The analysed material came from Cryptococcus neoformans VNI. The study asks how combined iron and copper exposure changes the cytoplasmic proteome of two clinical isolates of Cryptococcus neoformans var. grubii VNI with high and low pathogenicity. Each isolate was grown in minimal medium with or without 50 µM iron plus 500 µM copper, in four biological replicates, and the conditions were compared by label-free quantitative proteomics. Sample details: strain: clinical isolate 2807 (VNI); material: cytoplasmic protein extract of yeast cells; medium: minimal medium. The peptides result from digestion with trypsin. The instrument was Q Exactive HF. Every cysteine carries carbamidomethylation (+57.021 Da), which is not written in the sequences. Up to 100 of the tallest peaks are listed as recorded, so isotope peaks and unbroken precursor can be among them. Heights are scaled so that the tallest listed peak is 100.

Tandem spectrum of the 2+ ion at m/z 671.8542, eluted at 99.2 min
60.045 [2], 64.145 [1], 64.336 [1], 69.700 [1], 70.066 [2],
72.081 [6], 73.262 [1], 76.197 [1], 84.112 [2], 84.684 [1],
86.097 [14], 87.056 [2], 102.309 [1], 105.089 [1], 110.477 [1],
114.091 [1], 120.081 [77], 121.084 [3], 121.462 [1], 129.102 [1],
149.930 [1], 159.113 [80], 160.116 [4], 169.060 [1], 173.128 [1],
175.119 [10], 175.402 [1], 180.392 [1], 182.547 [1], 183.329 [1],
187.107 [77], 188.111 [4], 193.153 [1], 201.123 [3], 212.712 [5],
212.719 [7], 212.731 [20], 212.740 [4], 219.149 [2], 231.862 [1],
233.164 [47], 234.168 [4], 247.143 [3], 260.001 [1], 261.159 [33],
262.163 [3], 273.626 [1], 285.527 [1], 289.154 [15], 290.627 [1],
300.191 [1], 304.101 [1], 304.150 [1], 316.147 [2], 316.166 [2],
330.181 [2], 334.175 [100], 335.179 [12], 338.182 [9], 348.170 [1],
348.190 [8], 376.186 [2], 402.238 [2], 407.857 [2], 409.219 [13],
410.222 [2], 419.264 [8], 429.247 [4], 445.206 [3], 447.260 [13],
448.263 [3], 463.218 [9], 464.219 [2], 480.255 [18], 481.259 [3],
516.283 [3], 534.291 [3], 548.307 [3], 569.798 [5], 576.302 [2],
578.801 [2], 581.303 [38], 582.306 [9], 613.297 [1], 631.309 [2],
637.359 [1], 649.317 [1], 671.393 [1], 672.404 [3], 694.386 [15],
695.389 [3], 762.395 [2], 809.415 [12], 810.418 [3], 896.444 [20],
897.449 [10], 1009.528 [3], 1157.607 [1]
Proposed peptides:
- SVFLSDITAAYR	99%
Formula: C61H95N15O19; Monoisotopic mass: 1341.6929 Da; Protein match: 6-phosphogluconate dehydrogenase, decarboxylating (CNAG_07561, J9VI11); Residues the ladder does not order: S1-V2
Interpreted peaks: 60.045 [a1], 72.081 [immonium V], 86.097 [immonium L/I], 120.081 [immonium F], 121.084 [immonium F 13C], 159.113 [a2], 160.116 [a2 13C], 173.128 [int LS-CO], 175.119 [y1], 187.107 [b2], 188.111 [b2 13C], 201.123 [int LS], 219.149 [int VF-CO], 233.164 [int FL-CO], 234.168 [int FL-CO 13C], 247.143 [int VF], 261.159 [int FL], 262.163 [int FL 13C], 316.147 [int LSD], 316.166 [b3-H2O], 330.181 [int FLS-H2O], 334.175 [b3], 335.179 [b3 13C], 338.182 [y2], 348.190 [int FLS], 409.219 [y3], 410.222 [y3 13C], 419.264 [a4], 429.247 [b4-H2O], 447.260 [b4], 448.263 [b4 13C], 463.218 [int FLSD], 464.219 [int FLSD 13C], 480.255 [y4], 481.259 [y4 13C], 516.283 [b5-H2O], 534.291 [b5], 569.798 [y10-H2O²⁺], 578.801 [y10²⁺], 581.303 [y5], 582.306 [y5 13C], 631.309 [b6-H2O], 649.317 [b6], 694.386 [y6], 695.389 [y6 13C], 762.395 [b7], 809.415 [y7], 810.418 [y7 13C], 896.444 [y8], 897.449 [y8 13C], 1009.528 [y9]